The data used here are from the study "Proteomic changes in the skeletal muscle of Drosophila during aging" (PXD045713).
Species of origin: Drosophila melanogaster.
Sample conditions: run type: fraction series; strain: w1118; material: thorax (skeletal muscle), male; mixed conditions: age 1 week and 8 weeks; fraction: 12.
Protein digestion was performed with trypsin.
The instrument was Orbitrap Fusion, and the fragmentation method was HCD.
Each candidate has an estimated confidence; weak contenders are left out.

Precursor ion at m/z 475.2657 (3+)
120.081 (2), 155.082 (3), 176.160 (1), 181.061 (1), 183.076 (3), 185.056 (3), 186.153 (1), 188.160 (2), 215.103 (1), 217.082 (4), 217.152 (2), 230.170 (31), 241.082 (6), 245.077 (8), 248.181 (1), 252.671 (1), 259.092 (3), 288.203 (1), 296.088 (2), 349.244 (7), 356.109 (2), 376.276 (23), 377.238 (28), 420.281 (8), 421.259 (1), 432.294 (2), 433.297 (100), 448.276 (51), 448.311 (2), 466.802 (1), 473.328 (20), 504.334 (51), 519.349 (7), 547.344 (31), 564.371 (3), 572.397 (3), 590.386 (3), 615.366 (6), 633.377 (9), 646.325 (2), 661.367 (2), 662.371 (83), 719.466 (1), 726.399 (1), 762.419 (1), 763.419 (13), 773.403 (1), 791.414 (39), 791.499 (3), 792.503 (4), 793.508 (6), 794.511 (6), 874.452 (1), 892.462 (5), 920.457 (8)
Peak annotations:
- 376.276: y1
- 433.297: y2
- 217.152: y2^2
- 504.334: y3
- 252.671: y3^2
- 633.377: y4
- 762.419: y5
- 377.238: b1
- 448.276: b2
- 547.344: b3
- 662.371: b4
- 791.414: b5
- 920.457: b6
- 615.366: y4-18
- 773.403: b5-18
- 349.244: a1
- 420.281: a2
- 519.349: a3
- 763.419: a5
- 892.462: a6
- 215.103: VD internal
- 217.082: DE-28 internal
- 241.082: EE-18 internal
- 245.077: DE internal
- 259.092: EE internal
- 120.081: F immonium
- 230.170: whole tag
Best hit: (+229.16)-FAVDEEAGK(+229.16)
Chance of being right: 0.99
PTMs: a TMT 6/10/11-plex tag on the N-terminus and a TMT 6/10/11-plex tag on K9
Calculated monoisotopic mass: 1422.7760 Da
Mass error: -0.5 ppm
Observed mass: 1422.775 Da
Order not shown by the fragments: none